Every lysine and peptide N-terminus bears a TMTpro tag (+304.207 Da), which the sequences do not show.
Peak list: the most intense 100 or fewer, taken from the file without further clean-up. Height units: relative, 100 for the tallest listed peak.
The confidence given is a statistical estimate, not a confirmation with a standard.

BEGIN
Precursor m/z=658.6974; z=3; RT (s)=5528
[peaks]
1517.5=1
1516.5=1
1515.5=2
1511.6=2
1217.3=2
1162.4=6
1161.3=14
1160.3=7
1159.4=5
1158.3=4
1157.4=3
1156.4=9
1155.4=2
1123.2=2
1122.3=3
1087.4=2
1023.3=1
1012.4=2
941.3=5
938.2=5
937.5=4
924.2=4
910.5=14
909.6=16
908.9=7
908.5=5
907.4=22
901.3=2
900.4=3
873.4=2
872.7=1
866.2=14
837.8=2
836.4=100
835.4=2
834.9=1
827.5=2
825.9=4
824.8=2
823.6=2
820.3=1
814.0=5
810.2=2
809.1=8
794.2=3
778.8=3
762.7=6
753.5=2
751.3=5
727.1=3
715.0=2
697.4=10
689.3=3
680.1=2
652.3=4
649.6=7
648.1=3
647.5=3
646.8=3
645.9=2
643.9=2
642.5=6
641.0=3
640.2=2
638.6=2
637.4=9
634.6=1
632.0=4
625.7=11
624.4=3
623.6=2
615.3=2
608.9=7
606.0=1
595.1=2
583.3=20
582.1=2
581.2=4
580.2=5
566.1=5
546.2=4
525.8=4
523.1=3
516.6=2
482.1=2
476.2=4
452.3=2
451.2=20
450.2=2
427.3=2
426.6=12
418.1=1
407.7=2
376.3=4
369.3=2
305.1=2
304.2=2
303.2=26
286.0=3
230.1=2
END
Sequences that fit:
  KDVVDEVYDQR (0.99)
Mods: only the fixed ones
Chemical formula: C74[13C]14H142N18[15N]4O28
Monoisotopic mass: 1973.0715 Da
Error: -0.6 ppm
Intensity explained: 36%
Cleavages seen: 6 of 10
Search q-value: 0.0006
Precursor neutral mass: 1973.070 Da
Order not fixed by the main ion series: V3-D5, Y8-D9, Q10-R11
Ion assignments: 303.2 (y2); 369.3 (b1^2); 426.6 (b2^2); 583.3 (b5^2); 648.1 (b6^2); 697.4 (b7^2); 836.4 (b9^2); 907.4 (y7-17); 908.5 (y7-17 M+1)

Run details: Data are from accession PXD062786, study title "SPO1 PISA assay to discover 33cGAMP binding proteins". The specimen is from Bacillus phage SPO1. Recorded for this sample: material: phage-infected cell lysate; extract: soluble protein after heat treatment (PISA); multiplexed conditions: buffer control, 3′3′-cGAMP 200 µM, 3′3′-cGG 200 µM; heat gradient 48–58 °C. Peptides were produced with trypsin as the protease. Mass spectrometer: Orbitrap Eclipse. Fragmentation method: CID. The fragment scans are low resolution (about ±0.5 m/z).